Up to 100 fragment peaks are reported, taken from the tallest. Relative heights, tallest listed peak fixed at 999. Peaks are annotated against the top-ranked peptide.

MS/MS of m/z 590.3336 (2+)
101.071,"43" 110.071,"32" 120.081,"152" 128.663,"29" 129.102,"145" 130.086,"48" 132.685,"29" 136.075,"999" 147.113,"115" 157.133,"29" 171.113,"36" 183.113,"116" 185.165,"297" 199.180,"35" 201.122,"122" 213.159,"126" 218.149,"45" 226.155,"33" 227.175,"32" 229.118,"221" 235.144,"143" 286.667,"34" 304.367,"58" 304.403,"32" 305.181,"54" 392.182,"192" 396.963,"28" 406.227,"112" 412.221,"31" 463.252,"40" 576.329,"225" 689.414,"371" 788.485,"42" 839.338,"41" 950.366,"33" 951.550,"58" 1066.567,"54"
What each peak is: 129.102 (y1-18); 130.086 (y1-17); 136.075 (Y immonium); 147.113 (y1); 171.113 (int(LG)); 185.165 (int(VL-28)); 201.122 (a2); 213.159 (int(VL)); 218.149 (y2); 229.118 (b2); 305.181 (y3); 392.182 (b3); 406.227 (y4); 576.329 (y6); 689.414 (y7); 788.485 (y8); 951.550 (y9); 1066.567 (y10)
Rank 1: LDYVLGLTSAK 99%
PTMs: none; Mass error: -1.7 ppm; Share of listed intensity explained: 77%; Neutral mass: 1178.653 Da; Order not shown by the fragments: G6-L7

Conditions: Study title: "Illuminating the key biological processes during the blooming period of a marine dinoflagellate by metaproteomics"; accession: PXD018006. Derived from Prorocentrum donghaiense. Recorded for this sample: material: cells (field phytoplankton); setting: coastal sea, dinoflagellate bloom area; extract: tryptic peptides, high-pH reversed-phase fraction. The proteins underwent trypsin digestion. MS instrument: Q Exactive HF | fragmentation: HCD.